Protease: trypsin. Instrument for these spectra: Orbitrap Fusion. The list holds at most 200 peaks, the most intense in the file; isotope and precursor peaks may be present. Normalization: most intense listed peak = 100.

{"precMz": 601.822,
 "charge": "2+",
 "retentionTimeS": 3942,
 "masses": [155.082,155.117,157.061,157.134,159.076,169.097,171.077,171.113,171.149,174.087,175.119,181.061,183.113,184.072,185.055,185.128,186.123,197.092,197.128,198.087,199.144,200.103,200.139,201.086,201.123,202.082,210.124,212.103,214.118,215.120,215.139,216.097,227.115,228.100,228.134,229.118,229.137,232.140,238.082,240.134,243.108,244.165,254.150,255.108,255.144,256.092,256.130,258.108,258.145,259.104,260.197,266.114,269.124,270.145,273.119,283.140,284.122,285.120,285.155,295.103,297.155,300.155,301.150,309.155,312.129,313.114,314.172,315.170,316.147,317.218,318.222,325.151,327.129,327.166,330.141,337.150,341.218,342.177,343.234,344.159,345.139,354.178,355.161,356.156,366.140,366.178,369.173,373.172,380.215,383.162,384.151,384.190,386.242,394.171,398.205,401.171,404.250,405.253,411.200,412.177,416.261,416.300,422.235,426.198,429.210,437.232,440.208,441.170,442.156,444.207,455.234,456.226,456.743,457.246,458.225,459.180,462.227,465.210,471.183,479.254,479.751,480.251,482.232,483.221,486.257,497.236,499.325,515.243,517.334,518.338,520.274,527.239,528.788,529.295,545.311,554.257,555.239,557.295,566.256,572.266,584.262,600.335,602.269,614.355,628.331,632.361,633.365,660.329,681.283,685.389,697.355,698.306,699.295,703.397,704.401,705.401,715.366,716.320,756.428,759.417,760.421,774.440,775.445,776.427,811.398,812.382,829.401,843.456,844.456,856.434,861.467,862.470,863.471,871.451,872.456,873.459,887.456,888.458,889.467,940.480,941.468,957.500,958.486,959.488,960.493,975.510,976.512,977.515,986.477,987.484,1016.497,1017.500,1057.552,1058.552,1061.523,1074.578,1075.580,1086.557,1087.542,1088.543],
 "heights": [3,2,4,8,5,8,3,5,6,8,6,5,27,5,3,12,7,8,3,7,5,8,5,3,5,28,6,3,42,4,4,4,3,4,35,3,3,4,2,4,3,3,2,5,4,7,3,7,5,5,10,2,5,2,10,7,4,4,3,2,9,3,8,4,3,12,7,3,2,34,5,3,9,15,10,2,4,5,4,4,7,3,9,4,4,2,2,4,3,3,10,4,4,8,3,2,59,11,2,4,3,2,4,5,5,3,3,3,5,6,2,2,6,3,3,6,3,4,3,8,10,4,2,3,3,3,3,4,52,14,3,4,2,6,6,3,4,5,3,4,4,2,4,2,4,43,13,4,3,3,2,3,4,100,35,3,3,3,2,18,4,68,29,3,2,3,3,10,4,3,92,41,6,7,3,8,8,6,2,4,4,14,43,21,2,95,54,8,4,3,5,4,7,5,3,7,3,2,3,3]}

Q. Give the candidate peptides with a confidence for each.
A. GAVNSAADLSGLK
Estimated confidence: near certain
Next best: none in contention

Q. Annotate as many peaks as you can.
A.
159.076 int. SA
171.113 int. AV
174.087 int. NS-CO
183.113 int. LS-H2O
184.072 int. NS-H2O
186.123 int. VN-CO
200.139 a3
201.123 int. LS
202.082 int. NS
210.124 b3-H2O
214.118 int. VN
215.120 int. VN iso1
228.134 b3
229.118 int. DL
229.137 b3 iso1
240.134 int. LSG-H2O
255.108 int. NSA-H2O
258.108 int. AAD
258.145 int. LSG
260.197 y2
273.119 int. NSA
283.140 int. VNS-H2O
285.155 int. AVN
300.155 int. ADL
301.150 int. VNS
317.218 y3
318.222 y3 iso1
325.151 b4-NH3
342.177 b4
344.159 int. NSAA
345.139 int. SAAD
373.172 int. DLSG
386.242 y4-H2O
404.250 y4
405.253 y4 iso1
411.200 b5-H2O
422.235 y9-H2O(2+)
429.210 b5
479.254 y10-H2O(2+)
482.232 b6-H2O
483.221 b6-NH3
499.325 y5-H2O
517.334 y5
518.338 y5 iso1
528.788 y11-H2O(2+)
554.257 b7-NH3
614.355 y6-H2O
632.361 y6
633.365 y6 iso1
685.389 y7-H2O
703.397 y7
704.401 y7 iso1
705.401 y7 iso2
756.428 y8-H2O
774.440 y8
775.445 y8 iso1
843.456 y9-H2O
844.456 y9-H2O iso1
861.467 y9
862.470 y9 iso1
863.471 y9 iso2
957.500 y10-H2O
958.486 y10-NH3
959.488 y10-NH3 iso1
960.493 y10-NH3 iso2
975.510 y10
976.512 y10 iso1
977.515 y10 iso2
1057.552 y11-NH3
1058.552 y11-NH3 iso1
1074.578 y11
1075.580 y11 iso1

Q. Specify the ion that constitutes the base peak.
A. The m/z 703.397 peak is y7, meaning the last 7 residues (ADLSGLK), charge 1+.

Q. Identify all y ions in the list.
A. y2, y3, y4, y5, y6, y7, y8, y9, y10 and y11.

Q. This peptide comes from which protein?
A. Solute-binding protein SPO1773 (dctP, Q5LSJ5, Ruegeria pomeroyi), residues 156 to 168.

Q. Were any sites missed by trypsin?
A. Missed cleavages: none.